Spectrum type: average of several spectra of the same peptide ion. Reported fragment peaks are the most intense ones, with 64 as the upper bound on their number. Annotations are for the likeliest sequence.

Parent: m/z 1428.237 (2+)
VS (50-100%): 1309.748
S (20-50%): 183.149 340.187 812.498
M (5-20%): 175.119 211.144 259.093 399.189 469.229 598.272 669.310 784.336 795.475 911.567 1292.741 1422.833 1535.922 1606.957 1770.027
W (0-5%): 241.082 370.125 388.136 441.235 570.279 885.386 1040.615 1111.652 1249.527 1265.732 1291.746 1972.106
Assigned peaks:
- y1 +R, 175.119
- y7, 812.498
- y8 +V, 911.567
- y9 +E, 1040.615
- y10 +A, 1111.652
- y12 +PT, 1309.748
- y13 +I, 1422.833
- y14 +L, 1535.922
- y15 +A, 1606.957
- y16 +Y, 1770.027
- b2 +PL, 211.144
- b3 +E, 340.187
- b4 +E, 469.229
- b5 +E, 598.272
- b6 +A, 669.310
- b7 +D, 784.336
- b8 +T, 885.386
- b11 +SNY, 1249.527
- y7-NH3, 795.475
- y12-H2O, 1291.746
- a2, 183.149
- a4, 441.235
- a5, 570.279
- internal EE-H2O, 241.082
- internal EE, 259.093
- internal EEE-H2O, 370.125
- internal EEE, 388.136
- internal PTAE, 399.189
- y12-H2O 13C, 1292.741
Hits:
* PLEEEADTSNYALIPTAEVPLTNLVR (very strong)
Mods: none
Chemical formula: C126H203N31O44
Monoisotopic mass: 2854.4600 Da
Intensity explained: 98%

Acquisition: Organism(s): Escherichia coli. The fragments were produced by HCD.